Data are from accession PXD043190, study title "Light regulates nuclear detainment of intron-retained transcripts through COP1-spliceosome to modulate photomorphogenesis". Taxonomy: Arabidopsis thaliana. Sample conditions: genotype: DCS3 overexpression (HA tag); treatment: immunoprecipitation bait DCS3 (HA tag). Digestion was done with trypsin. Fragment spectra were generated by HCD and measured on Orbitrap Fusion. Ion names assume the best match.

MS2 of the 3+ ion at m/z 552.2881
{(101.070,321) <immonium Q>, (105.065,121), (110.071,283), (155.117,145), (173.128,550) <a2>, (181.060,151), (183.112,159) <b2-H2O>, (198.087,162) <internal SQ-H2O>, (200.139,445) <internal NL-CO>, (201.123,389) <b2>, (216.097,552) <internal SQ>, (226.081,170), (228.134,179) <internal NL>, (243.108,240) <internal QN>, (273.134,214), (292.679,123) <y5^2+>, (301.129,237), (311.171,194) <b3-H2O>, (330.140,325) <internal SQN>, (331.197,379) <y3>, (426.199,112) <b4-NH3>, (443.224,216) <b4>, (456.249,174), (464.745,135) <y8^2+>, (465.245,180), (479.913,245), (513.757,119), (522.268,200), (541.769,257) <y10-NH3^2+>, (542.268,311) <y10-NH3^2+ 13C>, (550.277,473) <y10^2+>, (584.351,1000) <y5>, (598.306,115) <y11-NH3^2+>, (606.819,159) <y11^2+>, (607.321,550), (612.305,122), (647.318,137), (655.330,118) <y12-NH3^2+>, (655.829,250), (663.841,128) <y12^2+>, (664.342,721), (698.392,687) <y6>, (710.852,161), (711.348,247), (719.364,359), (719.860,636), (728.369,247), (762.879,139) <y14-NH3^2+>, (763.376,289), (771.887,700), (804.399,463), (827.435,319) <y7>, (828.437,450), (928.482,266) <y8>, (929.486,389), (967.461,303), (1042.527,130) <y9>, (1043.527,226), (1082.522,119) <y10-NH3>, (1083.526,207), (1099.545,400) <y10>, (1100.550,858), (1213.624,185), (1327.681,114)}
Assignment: LSQNLGNTENPRPSK (confidence 0.99)
Modifications: none
Chemical formula: C68H115N23O25
Monoisotopic mass: 1653.8434 Da
Explained intensity: 48%
Cleavages seen: 10 of 14
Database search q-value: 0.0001
Observed mass: 1653.842 Da